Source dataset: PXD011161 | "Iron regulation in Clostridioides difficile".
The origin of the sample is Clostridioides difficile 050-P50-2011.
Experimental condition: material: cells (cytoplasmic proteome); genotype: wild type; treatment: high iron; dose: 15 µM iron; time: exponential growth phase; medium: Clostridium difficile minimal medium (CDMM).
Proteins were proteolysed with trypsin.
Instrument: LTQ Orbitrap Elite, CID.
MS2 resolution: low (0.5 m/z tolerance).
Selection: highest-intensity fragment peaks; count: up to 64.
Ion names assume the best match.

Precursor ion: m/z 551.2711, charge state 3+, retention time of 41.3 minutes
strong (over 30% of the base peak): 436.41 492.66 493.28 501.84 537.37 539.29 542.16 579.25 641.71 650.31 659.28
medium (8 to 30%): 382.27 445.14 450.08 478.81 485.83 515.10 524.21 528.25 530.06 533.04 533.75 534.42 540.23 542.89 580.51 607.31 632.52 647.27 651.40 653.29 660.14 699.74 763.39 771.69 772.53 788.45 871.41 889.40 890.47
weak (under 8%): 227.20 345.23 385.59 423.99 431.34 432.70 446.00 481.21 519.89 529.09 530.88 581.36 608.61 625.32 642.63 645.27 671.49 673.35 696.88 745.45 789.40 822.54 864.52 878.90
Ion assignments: y3 (345.23), y5 (579.25), y6 (650.31), y7 (763.39), y7++ (382.27), y8 (864.52), y8++ (432.70), b5 (524.21), b6 (625.32), b7 (788.45), b8 (889.40), b8++ (445.14), b9++ (501.84), b10++ (537.37), y2-NH3 (227.20), b6-H2O (607.31), b8-H2O (871.41), b8-H2O++ (436.41), b10-H2O++ (528.25), b12-H2O++ (645.27), y6 isotope (651.40), b7 isotope (789.40), b8 isotope (890.47)
Hits:
  HDIASTYTIASM(+15.99)TPK, 0.99
PTMs: oxidation on M12 | Calculated mass: 1650.7923 Da | Order not fixed by the main ion series: H1-S5, S11-M12, T13-K15